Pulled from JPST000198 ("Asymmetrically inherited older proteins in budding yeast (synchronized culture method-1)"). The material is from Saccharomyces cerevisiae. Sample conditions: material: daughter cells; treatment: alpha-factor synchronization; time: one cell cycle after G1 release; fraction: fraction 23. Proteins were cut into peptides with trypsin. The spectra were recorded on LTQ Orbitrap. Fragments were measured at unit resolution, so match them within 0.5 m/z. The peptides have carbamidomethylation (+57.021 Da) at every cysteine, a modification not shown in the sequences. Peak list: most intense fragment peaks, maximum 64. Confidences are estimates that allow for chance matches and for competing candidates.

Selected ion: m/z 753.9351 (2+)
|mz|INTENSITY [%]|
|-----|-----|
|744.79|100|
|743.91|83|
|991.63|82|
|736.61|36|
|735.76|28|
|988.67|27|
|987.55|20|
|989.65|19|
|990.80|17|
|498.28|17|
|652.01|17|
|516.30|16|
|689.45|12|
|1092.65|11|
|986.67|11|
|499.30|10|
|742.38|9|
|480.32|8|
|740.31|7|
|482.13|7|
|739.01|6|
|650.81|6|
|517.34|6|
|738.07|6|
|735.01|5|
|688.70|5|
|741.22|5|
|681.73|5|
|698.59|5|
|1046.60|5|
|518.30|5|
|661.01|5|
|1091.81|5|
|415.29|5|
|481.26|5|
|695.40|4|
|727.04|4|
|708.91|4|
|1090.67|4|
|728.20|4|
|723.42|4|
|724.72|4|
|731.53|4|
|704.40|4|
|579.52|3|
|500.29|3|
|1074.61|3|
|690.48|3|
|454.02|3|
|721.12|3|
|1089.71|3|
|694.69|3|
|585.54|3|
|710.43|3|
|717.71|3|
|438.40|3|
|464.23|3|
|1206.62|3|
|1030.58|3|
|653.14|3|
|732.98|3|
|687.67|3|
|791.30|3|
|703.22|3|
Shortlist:
1. VSNNTPPVLFATLK[Label:13C(6)]	0.99
PTMs: a heavy SILAC label on K14 | Theoretical neutral mass: 1505.8549 Da | Backbone bonds with an ion: 6 of 13 | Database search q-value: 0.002 | Protein: Actin-related protein 2/3 complex subunit 1 (ARC40, P38328) | Organism: Saccharomyces cerevisiae | Order taken from the database: V1-N3, L9-F10, A11-K14
Marked peaks: b4 415.29; y4 438.40; b5-H2O 498.28; b5 516.30; b5 M+1 517.34; y12-H2O 2+ 652.01; y6 698.59; b7 710.43; parent-H2O 2+ 744.79; y9 991.63; y10-H2O 1074.61; y10 1092.65; y11 1206.62